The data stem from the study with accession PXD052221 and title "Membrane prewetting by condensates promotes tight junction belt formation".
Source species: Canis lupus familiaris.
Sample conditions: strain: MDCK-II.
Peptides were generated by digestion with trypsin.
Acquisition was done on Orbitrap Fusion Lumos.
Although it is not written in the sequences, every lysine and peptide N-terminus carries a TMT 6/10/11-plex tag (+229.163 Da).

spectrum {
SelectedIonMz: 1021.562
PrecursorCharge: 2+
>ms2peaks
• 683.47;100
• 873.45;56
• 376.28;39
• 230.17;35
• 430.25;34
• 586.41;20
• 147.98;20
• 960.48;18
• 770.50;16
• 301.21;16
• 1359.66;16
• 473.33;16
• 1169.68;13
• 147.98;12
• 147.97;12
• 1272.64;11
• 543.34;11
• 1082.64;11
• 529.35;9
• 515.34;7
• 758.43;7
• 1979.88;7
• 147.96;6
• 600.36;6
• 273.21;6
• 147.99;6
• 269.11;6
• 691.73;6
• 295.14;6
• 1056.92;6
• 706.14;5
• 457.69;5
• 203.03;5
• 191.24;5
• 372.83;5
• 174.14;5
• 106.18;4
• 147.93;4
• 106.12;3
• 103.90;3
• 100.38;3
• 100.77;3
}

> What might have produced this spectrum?
#1 AELGTGDSPSQSPPIK	99%

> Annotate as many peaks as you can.
intact tag (230.17), a1 (273.21), b1 (301.21), y1 (376.28), b2 (430.25), a3 (515.34), b3 (543.34), y3 (586.41), b4 (600.36), y4 (683.47), b6 (758.43), y5 (770.50), b7 (873.45), b8 (960.48), y8 (1082.64), y9 (1169.68), b11 (1272.64), b12 (1359.66)

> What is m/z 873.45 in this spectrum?
m/z 873.45 is labelled b7, which refers to the first 7 residues (AELGTGD), charge 1+.